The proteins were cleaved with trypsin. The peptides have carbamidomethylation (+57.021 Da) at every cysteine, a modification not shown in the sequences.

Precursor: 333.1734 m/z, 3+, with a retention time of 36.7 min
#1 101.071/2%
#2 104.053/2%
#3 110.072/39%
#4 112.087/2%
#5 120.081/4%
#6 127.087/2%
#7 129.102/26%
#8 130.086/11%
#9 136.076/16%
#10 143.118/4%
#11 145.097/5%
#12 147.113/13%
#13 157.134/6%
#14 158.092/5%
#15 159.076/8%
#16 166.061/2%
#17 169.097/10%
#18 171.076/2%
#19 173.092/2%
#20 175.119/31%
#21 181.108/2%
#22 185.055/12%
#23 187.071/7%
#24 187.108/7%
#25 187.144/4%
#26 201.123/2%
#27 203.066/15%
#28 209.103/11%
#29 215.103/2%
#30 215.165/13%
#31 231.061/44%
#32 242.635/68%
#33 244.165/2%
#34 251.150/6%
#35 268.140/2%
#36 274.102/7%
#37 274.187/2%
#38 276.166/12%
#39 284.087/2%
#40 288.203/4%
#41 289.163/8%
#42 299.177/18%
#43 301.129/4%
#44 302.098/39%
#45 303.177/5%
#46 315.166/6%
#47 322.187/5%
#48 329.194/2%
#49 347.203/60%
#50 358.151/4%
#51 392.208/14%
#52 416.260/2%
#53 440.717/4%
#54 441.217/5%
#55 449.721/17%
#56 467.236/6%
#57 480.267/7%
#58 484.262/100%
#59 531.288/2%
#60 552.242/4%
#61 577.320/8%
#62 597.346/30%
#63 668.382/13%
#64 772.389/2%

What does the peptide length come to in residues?
The peptide is 9 residues long.

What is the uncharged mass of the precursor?
996.498 Da, calculated as (m/z − 1.00728) × 3.

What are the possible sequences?
VDDALHATR
Conf.: very strong

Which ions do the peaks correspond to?
y1 at 175.12; y2 at 276.17; y3 at 347.20; y4 at 484.26; y4²⁺ at 242.64; y5 at 597.35; y5²⁺ at 299.18; y6 at 668.38; y7²⁺ at 392.21; y8²⁺ at 449.72; b2 at 215.10; y1-NH3 at 158.09; y3-H2O at 329.19; y4-NH3 at 467.24; y8-H2O²⁺ at 440.72; a2 at 187.11; int AT-CO at 145.10; int DA-CO at 159.08; int AT at 173.09; int HA-CO at 181.11; int DA at 187.07; int DD-CO at 203.07; int HA at 209.10; int DD at 231.06; int LH at 251.15; int DDA at 302.10; int ALH at 322.19; imm H at 110.07; imm R-NH3 at 112.09; y8-H2O²⁺ iso1 at 441.22

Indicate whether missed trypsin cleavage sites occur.
The peptide contains none.

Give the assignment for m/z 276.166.
m/z 276.166 = y2; the last 2 residues (TR), charge 1+.

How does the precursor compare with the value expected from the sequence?
Since the calculated m/z is 333.1736, the error works out to -0.5 ppm.

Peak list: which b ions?
b2.